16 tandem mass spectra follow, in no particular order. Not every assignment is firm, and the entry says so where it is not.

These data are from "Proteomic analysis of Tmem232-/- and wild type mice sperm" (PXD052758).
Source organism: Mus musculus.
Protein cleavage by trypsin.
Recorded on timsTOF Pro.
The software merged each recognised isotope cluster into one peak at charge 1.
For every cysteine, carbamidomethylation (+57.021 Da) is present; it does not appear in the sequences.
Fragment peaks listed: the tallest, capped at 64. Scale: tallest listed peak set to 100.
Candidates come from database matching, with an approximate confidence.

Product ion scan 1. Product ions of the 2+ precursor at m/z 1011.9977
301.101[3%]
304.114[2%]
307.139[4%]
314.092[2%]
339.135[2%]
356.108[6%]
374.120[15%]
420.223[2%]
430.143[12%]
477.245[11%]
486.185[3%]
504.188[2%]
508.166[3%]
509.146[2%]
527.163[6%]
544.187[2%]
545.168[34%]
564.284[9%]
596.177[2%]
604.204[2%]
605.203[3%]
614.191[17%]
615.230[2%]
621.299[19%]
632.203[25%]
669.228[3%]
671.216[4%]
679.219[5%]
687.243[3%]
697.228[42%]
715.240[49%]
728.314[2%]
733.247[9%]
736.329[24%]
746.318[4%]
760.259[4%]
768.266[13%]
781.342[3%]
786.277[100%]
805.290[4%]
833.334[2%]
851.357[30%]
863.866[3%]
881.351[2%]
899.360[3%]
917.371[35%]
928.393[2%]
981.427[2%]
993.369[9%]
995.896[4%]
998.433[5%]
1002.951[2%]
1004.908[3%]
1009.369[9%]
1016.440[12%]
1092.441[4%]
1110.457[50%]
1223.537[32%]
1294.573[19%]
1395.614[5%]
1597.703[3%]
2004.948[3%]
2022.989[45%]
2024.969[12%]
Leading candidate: VKTEFAFTTYDNQSIMK
Estimated probability: 60%
Alternative assignments: something else - 40%
Peak identities:
  981.427 y8-NH3
  2022.989 parent

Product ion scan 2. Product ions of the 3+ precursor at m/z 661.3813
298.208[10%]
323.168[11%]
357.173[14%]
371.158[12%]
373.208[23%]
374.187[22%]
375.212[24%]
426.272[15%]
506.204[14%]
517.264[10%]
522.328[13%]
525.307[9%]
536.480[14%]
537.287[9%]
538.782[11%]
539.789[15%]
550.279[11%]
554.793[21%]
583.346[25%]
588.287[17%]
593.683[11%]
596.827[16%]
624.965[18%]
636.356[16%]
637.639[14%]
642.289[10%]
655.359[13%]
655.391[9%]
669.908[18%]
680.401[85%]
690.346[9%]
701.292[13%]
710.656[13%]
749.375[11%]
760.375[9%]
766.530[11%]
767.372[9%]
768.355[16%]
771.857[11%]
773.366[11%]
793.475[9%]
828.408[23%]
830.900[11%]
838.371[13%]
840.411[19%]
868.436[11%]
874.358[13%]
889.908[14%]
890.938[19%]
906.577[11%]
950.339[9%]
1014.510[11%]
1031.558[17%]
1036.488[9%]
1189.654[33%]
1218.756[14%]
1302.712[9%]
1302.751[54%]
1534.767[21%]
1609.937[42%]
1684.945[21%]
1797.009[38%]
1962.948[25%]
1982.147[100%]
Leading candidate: GKLEEAHPTLIIPPLPEK
Estimated probability: 90%
Formula: C92H152N22O26; Calculated monoisotopic mass: 1981.1248 Da; Intensity explained: 31%; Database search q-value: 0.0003; Organism: Mus musculus
Peak identities:
  373.208 y3
  374.187 b7-H2O^2+
  538.782 b10^2+
  583.346 y5
  655.391 parent-H2O^3+
  680.401 y6
  793.475 y7
  906.577 y8
  1189.654 b11
  1302.751 b12
  1609.937 b15
  1797.009 y16

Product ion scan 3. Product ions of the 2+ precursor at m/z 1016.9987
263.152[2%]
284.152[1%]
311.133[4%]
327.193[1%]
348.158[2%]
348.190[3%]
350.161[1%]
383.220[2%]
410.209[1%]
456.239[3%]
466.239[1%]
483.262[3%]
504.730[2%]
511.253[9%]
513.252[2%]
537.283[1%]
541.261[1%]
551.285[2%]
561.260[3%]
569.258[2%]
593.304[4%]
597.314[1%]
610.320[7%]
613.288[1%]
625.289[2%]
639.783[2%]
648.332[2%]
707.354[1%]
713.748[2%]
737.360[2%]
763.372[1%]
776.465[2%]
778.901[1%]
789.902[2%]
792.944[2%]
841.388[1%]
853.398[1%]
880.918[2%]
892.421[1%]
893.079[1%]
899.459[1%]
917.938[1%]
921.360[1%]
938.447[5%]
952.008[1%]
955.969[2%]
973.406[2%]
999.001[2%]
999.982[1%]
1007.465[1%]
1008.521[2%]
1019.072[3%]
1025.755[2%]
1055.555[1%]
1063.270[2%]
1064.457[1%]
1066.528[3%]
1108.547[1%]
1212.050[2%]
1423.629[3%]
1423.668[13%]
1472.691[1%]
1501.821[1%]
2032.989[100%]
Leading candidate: SIFYVPEMKPSMFDVSR
Estimated probability: 90%
Formula: C93H141N21O26S2; Calculated monoisotopic mass: 2031.9798 Da; Intensity explained: 60%; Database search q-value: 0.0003; Organism: Mus musculus
Peak identities:
  348.190 b3
  483.262 a4
  511.253 b4
  610.320 b5
  841.388 y7
  938.447 y8
  1066.528 y9
  1423.668 y12
  2032.989 parent

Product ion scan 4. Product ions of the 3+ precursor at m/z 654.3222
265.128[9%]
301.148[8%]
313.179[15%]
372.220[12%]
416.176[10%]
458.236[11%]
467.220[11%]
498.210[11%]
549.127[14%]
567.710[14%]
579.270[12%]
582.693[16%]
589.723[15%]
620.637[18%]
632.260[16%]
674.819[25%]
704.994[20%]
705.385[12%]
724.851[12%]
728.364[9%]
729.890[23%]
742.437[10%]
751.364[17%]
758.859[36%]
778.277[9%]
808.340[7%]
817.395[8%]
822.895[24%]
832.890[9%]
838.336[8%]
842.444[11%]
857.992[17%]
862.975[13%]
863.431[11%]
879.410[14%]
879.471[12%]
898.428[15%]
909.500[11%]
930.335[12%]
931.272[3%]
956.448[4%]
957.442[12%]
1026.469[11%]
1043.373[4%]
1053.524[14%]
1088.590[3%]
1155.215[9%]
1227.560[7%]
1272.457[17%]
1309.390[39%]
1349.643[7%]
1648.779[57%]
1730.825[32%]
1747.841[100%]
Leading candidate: NVVNSVDYVEHAKEETK
Estimated probability: 90%
Formula: C84H133N23O31; Calculated monoisotopic mass: 1959.9538 Da; Intensity explained: 36%; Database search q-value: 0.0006; Organism: Mus musculus
Peak identities:
  416.176 internal-NSVD
  674.819 y11^2+
  705.385 y6
  728.364 b7
  758.859 y13-H2O^2+
  842.444 y7
  1053.524 y9-NH3
  1648.779 y14
  1730.825 y15-NH3
  1747.841 y15

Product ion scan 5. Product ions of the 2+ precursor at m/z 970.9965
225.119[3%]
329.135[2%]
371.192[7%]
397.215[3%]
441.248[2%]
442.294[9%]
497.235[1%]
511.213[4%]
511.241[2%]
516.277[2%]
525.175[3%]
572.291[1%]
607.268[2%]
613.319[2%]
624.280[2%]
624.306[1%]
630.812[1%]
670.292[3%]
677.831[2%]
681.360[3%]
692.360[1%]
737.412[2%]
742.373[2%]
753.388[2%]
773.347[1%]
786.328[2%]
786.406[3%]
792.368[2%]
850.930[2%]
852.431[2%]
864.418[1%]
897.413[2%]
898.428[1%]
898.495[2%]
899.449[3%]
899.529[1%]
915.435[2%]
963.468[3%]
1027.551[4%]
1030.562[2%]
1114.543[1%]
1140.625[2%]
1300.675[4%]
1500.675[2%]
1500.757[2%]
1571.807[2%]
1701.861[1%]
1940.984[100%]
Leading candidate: LQEAQACIEANRDPVVK
Estimated probability: 90%
Formula: C81H137N25O28S; Calculated monoisotopic mass: 1939.9786 Da; Intensity explained: 65%; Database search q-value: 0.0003; Organism: Mus musculus
Peak identities:
  225.119 b2-NH3
  371.192 b3
  441.248 y8-NH3^2+
  442.294 y4
  624.306 b6-NH3
  677.831 y12-NH3^2+
  897.413 b8-NH3
  898.495 y8
  1027.551 y9
  1140.625 y10
  1300.675 y11
  1940.984 parent

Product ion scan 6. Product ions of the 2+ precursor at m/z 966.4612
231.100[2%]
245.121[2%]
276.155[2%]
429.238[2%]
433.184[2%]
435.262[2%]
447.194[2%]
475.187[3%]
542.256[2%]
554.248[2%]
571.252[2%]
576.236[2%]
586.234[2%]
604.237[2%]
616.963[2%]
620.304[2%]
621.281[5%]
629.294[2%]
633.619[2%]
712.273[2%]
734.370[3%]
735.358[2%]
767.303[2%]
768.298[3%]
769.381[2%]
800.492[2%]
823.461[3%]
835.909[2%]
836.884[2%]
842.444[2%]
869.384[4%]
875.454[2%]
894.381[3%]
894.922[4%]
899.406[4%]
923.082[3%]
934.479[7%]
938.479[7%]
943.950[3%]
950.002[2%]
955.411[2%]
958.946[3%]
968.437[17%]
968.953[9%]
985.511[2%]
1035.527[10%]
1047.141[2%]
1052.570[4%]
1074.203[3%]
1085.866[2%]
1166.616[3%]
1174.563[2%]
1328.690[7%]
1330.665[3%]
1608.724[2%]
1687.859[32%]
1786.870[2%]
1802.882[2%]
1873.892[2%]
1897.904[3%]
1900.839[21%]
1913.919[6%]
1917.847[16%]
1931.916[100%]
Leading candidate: GSCGLEYNLDYTELGLK
Estimated probability: 90%
Formula: C84H130N20O30S; Calculated monoisotopic mass: 1930.8982 Da; Intensity explained: 35%; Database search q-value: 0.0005; Organism: Mus musculus
Peak identities:
  586.234 b6-H2O
  604.237 b6
  767.303 b7
  823.461 y7
  938.479 y8
  1328.690 y11
  1931.916 parent

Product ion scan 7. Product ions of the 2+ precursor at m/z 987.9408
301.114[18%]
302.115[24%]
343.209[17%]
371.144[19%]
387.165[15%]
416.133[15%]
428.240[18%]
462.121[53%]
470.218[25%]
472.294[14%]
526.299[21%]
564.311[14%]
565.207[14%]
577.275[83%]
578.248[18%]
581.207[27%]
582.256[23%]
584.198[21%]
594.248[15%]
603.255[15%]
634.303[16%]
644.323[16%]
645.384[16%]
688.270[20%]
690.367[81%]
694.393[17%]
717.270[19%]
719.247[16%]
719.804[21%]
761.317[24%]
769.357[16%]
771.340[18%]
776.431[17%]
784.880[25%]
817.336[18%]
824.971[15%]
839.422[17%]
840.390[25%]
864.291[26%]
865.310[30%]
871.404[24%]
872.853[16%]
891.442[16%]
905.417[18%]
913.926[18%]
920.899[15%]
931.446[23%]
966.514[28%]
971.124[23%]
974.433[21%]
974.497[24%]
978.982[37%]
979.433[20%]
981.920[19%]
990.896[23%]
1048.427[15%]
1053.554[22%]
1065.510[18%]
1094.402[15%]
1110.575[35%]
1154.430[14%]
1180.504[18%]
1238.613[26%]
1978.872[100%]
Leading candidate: FM(+15.99)KPGGENSRDYPDM(+15.99)AK
Estimated probability: 55%
Alternative assignments: ENGCFQQSGYLLNNAMK picked at isotope +1 - 20%; something else - 25%
More than one sequence is compatible with the scan.
Peak identities for the leading candidate:
  577.275 b5
  634.303 b6
  719.804 y13-NH3^2+
  979.433 parent-NH3^2+

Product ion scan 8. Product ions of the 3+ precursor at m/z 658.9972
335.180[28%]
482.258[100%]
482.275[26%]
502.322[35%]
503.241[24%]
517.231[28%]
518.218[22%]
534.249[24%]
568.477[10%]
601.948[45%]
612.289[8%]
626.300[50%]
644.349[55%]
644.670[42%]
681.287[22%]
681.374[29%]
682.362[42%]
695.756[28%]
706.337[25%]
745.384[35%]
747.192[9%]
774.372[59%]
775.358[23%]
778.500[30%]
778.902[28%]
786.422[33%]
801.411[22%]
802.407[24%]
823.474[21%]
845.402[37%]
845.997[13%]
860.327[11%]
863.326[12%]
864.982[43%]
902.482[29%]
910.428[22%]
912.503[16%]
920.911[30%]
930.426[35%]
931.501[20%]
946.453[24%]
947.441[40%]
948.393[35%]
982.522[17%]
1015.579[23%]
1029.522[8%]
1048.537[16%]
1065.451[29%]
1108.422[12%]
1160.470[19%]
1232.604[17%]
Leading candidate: IPYEQLWVTAYEFSTK
Estimated probability: 90%
Formula: C95H135N19O27; Calculated monoisotopic mass: 1973.9775 Da; Intensity explained: 19%; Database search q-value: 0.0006; Organism: Mus musculus
Peak identities:
  482.258 y4
  503.241 b4
  774.372 y6
  801.411 y13^2+
  845.402 y7
  946.453 y8
  1029.522 b8

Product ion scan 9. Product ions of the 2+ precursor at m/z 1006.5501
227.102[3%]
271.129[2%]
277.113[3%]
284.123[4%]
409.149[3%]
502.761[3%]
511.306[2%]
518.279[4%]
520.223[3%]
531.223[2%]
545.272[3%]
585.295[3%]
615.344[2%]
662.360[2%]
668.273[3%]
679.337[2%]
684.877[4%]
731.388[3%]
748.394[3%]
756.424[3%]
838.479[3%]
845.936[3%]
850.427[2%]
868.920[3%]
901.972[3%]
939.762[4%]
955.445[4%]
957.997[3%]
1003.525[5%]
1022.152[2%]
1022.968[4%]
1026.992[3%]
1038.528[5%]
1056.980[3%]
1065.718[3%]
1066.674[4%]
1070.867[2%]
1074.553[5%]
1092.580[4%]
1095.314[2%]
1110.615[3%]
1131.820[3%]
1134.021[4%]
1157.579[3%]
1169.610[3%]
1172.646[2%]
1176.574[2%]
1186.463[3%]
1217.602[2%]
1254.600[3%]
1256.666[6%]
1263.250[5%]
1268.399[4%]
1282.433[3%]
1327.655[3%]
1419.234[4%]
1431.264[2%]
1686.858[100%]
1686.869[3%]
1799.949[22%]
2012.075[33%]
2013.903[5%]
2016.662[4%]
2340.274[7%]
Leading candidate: IVLPEGFSPIQALEELEK
Estimated probability: 60%
Alternative assignments: something else - 40%
Peak identities:
  284.123 internal-PEG
  518.279 y4
  756.424 b7
  1256.666 y11
  1686.858 y15
  1799.949 y16
  2012.075 parent

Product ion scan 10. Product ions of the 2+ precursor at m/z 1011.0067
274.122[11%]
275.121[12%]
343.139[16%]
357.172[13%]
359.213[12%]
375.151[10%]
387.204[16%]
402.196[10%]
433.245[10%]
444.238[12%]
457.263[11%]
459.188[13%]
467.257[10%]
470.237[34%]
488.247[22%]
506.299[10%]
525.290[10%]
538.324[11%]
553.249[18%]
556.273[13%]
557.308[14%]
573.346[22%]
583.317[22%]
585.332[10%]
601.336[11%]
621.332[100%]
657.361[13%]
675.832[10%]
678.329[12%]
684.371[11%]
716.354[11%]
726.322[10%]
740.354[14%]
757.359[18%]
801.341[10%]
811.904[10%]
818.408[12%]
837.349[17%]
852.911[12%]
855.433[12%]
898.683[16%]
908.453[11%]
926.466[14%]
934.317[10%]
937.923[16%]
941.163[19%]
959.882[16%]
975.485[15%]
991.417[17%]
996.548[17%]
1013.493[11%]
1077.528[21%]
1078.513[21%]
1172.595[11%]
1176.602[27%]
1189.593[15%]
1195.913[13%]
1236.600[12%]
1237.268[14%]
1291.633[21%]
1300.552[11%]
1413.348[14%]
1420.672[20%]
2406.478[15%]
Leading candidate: CIITIEDVNDNLPTFTR
Estimated probability: 99%
Formula: C87H141N23O30S; Calculated monoisotopic mass: 2019.9935 Da; Intensity explained: 36%; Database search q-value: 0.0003; Organism: Mus musculus
Peak identities:
  274.122 b2
  359.213 a3
  387.204 b3
  457.263 internal-ITIE
  470.237 b4-H2O
  488.247 b4
  573.346 a5
  583.317 b5-H2O
  601.336 b5
  621.332 y5
  926.466 b8-H2O
  1077.528 y9
  1176.602 y10
  1291.633 y11
  1420.672 y12

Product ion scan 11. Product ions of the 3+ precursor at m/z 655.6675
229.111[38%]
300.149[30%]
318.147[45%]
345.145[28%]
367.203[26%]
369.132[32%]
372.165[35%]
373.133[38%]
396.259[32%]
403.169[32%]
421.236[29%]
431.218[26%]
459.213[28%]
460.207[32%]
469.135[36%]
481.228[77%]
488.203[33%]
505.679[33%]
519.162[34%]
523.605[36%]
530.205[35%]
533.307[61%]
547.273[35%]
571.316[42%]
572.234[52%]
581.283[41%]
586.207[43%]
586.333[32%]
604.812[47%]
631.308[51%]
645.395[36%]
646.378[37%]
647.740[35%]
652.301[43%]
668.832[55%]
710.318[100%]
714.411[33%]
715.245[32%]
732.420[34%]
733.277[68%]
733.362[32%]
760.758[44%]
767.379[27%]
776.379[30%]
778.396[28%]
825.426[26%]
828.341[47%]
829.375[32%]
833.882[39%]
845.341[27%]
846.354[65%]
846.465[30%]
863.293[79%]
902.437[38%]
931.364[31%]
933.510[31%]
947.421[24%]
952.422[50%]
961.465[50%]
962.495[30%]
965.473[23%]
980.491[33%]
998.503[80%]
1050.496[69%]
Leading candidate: LLFSQEQDASNSLGSLQK
Estimated probability: 90%
Formula: C84H137N23O31; Calculated monoisotopic mass: 1963.9851 Da; Intensity explained: 10%; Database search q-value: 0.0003; Organism: Mus musculus
Peak identities:
  571.316 b5-H2O
  645.395 y6
  714.411 y7-H2O
  732.420 y7
  846.465 y8
  933.510 y9
  961.465 b8

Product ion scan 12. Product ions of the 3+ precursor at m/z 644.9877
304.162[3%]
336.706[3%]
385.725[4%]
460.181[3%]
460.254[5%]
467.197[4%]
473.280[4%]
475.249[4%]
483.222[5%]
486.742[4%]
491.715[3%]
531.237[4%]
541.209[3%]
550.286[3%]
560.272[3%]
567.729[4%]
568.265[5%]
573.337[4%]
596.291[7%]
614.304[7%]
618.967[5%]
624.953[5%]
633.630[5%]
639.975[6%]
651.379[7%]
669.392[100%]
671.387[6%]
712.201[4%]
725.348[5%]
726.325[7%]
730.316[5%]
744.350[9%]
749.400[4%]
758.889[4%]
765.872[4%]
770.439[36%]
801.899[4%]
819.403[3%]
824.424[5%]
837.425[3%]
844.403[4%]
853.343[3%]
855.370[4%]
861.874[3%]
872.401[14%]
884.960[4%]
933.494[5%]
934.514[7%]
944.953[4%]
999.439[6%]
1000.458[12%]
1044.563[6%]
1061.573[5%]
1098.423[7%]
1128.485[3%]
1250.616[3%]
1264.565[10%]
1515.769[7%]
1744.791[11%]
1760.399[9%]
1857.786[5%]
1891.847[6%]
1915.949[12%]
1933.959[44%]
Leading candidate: EKENLEEQYTPIGSPAK
Estimated probability: 90%
Formula: C84H133N21O31; Calculated monoisotopic mass: 1931.9476 Da; Intensity explained: 45%; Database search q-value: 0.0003; Organism: Mus musculus
Peak identities:
  385.725 y8^2+
  483.222 b4-H2O
  614.304 b5
  651.379 y7-H2O
  669.392 y7
  725.348 b6-H2O
  726.325 b6-NH3
  770.439 y8
  844.403 a7
  855.370 b7-NH3
  872.401 b7
  933.494 y9
  1000.458 b8
  1061.573 y10
  1264.565 b10

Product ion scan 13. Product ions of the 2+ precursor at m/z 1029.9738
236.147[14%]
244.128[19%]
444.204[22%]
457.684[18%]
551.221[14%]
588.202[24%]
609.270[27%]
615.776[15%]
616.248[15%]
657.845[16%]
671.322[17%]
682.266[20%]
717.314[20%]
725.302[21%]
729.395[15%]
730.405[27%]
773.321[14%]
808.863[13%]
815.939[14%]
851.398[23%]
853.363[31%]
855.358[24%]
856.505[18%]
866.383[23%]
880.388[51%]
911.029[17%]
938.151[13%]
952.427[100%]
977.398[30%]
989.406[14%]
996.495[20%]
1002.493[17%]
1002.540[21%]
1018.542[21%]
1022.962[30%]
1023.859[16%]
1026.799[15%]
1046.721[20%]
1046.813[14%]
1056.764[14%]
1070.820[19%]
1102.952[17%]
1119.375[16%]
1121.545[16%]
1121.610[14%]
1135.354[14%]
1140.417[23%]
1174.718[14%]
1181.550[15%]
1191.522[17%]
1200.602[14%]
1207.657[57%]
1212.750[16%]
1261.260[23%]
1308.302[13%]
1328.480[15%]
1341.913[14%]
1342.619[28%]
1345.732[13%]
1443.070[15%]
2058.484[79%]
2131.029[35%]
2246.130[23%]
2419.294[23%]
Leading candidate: NSIECIYNLVQDFQCR
Estimated probability: 90%
Formula: C87H135N25O29S2; Calculated monoisotopic mass: 2057.9299 Da; Intensity explained: 22%; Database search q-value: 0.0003; Organism: Mus musculus
Peak identities:
  444.204 b4
  717.314 b6
  725.302 y5
  853.363 y6
  880.388 b7
  952.427 y7
  977.398 b8-NH3
  1342.619 y10

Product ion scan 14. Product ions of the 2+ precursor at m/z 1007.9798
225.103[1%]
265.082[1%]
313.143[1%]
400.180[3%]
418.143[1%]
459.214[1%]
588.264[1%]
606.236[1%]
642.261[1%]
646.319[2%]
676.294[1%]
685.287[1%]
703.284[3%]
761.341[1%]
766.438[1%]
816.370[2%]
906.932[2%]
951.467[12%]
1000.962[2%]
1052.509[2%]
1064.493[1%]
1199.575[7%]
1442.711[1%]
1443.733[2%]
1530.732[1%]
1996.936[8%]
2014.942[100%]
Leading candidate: SPTNSSEIFTPAHEENVR
Estimated probability: 90%
Formula: C85H131N25O32; Calculated monoisotopic mass: 2013.9392 Da; Intensity explained: 84%; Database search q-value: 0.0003; Organism: Mus musculus
Peak identities:
  400.180 b4
  646.319 y5
  685.287 b7-H2O
  703.284 b7
  816.370 b8
  906.932 y16-H2O^2+
  951.467 y8
  1052.509 y9
  1064.493 b10
  1199.575 y10
  2014.942 parent

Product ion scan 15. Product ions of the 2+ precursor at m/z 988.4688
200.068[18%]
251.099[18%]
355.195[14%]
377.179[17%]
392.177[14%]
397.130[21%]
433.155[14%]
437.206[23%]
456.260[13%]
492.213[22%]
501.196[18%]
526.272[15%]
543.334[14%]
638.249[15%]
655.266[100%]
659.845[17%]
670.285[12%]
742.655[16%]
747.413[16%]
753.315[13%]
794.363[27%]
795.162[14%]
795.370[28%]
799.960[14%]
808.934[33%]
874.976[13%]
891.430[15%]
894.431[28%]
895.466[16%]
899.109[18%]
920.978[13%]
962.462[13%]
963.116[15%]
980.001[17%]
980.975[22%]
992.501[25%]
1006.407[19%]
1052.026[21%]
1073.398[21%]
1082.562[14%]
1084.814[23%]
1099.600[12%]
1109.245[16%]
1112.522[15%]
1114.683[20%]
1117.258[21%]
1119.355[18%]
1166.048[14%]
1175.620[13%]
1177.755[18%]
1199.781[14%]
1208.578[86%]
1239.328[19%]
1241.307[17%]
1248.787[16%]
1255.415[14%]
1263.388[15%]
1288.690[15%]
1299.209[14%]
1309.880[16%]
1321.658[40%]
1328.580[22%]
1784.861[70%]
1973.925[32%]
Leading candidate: DYVNYIDTVVLDEFDR
Estimated probability: 90%
Formula: C89H130N20O31; Calculated monoisotopic mass: 1974.9211 Da; Intensity explained: 27%; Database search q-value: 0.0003; Organism: Mus musculus
Peak identities:
  251.099 a2
  377.179 internal-YVN
  437.206 y3
  492.213 b4
  638.249 b5-NH3
  655.266 b5
  794.363 y6
  992.501 y8
  1208.578 y10
  1321.658 y11

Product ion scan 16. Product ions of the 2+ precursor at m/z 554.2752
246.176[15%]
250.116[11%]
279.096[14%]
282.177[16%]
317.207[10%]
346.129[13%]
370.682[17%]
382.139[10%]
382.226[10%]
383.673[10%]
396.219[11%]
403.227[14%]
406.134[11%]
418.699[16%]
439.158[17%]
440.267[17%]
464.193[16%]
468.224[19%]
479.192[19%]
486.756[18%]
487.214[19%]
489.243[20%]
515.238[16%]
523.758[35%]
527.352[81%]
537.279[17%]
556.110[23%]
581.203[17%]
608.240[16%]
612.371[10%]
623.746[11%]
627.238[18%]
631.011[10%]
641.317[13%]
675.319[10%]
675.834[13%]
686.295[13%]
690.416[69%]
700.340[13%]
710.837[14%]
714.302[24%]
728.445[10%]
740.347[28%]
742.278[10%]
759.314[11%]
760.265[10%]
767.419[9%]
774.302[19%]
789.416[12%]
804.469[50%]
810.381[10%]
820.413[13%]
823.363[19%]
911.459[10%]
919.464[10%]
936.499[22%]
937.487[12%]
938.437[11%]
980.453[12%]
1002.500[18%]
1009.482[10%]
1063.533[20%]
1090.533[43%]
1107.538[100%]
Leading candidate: DGMNYPIAVK
Estimated probability: 90%
Formula: C49H78N12O15S; Calculated monoisotopic mass: 1106.5430 Da; Intensity explained: 19%; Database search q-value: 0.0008; Organism: Mus musculus
Peak identities:
  527.352 y5
  581.203 b5
  690.416 y6
  774.302 b7-NH3
  804.469 y7